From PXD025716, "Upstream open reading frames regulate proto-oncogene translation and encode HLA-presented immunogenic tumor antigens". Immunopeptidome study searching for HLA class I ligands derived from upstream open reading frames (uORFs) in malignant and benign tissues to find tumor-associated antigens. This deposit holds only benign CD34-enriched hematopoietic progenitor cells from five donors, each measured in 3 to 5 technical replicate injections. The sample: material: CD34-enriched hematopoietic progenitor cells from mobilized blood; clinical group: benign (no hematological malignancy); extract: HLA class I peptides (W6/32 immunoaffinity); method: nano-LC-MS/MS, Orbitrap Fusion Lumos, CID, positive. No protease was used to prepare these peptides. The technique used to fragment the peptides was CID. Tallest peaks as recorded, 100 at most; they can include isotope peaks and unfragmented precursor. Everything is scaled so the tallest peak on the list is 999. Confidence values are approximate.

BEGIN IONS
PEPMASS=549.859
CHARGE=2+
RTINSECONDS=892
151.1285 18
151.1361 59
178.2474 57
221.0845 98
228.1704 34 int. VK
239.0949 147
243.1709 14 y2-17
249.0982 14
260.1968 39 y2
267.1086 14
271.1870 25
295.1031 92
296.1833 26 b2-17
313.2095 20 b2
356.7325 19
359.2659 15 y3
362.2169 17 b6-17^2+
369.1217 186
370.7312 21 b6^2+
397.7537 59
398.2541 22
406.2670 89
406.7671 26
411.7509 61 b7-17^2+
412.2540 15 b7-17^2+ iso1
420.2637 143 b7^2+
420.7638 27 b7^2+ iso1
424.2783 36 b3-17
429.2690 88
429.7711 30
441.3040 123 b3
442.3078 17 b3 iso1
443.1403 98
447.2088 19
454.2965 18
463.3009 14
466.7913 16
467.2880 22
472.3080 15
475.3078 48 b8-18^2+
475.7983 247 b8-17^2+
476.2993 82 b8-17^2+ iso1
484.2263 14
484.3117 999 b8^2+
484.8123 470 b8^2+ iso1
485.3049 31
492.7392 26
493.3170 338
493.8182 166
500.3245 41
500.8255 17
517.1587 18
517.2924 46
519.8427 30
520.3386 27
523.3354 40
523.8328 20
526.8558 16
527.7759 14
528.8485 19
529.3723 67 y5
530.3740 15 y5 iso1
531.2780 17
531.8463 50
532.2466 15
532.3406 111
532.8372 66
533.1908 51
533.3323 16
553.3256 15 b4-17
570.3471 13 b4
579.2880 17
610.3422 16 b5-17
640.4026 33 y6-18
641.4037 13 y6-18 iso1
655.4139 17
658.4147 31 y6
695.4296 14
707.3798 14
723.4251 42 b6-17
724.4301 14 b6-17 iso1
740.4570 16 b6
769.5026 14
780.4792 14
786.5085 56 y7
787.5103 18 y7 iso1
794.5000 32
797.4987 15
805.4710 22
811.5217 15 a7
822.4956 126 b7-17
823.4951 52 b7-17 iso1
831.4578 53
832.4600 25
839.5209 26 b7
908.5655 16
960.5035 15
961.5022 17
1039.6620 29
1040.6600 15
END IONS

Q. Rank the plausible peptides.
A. RRKEGIVKL
Estimated confidence: very high, 99%

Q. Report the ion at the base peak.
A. m/z 484.3117 represents b8^2+, namely the first 8 residues (RRKEGIVK), charge 2+.